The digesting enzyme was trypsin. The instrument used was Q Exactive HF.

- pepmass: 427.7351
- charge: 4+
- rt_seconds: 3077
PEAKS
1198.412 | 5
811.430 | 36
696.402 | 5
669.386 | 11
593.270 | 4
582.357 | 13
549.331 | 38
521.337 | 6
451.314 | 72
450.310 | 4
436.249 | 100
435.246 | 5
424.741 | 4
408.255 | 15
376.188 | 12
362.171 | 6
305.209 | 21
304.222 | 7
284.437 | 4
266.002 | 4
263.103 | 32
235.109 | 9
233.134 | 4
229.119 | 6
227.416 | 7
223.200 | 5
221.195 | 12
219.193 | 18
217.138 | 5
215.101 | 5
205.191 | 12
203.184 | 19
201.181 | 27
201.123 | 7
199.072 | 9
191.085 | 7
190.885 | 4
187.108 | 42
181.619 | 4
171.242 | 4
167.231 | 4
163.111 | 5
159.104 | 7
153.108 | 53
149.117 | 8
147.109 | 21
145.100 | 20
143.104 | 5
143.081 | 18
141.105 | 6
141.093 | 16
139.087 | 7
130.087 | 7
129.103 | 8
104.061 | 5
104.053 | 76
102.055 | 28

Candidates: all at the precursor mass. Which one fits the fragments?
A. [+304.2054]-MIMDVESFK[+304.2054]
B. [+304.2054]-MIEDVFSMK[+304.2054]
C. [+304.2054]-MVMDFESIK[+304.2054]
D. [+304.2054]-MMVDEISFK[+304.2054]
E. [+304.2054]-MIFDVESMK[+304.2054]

The answer is E, [+304.2054]-MIFDVESMK[+304.2054]. Matched b and y fragment ions: 3 for A, 5 for B, 2 for C, 2 for D and 7 for E.

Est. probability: 0.99
Annotated peaks: b1 at 436.249, immonium M at 104.053, y1 at 451.314, int(DV-CO) at 187.108, b2 at 549.331, b4 at 811.430, int(FD) at 263.103, immonium E at 102.055, whole tag at 305.209, a1 at 408.255, y2 at 582.357, y3 at 669.386, int(FDV) at 362.171, a2 at 521.337, int(DV) at 215.101, b3 at 696.402